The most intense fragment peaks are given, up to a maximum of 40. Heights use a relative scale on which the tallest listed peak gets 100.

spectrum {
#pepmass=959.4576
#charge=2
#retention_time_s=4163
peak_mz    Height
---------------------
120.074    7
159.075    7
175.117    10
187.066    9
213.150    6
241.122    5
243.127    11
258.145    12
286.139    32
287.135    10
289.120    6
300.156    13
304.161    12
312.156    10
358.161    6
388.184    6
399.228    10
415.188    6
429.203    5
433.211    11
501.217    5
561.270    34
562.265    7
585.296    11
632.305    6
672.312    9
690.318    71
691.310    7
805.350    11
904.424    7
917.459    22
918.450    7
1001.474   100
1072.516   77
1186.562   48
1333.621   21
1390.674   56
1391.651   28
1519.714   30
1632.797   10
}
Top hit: DAVLEGFNAPVDEGAEER
Chance of being right: 90%
Modified residues: none | Mass error: +13.3 ppm | Explained intensity: 69% | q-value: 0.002 | Taxon: Chlamydomonas reinhardtii | Neutral mass: 1916.901 Da | Residues whose order the peaks leave open: D1-V3, E5-G6, G14-A15
Peak labels: 1001.474 -> y9, 1072.516 -> y10, 690.318 -> y6, 1186.562 -> y11, 561.270 -> y5, 286.139 -> b3, 917.459 -> b9, 1333.621 -> y12, 258.145 -> a3, 304.161 -> y2, 585.296 -> b6, 805.350 -> y7, 433.211 -> y3, 399.228 -> b4, 1632.797 -> y15, 175.117 -> y1, 287.135 -> y2-NH3, 672.312 -> y6-H2O, 159.075 -> a2, 904.424 -> y8

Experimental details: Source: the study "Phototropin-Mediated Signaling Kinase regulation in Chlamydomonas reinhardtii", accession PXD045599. The sample comes from Chlamydomonas reinhardtii. The protein sample was treated with trypsin for digestion. MS/MS acquired on TripleTOF 5600.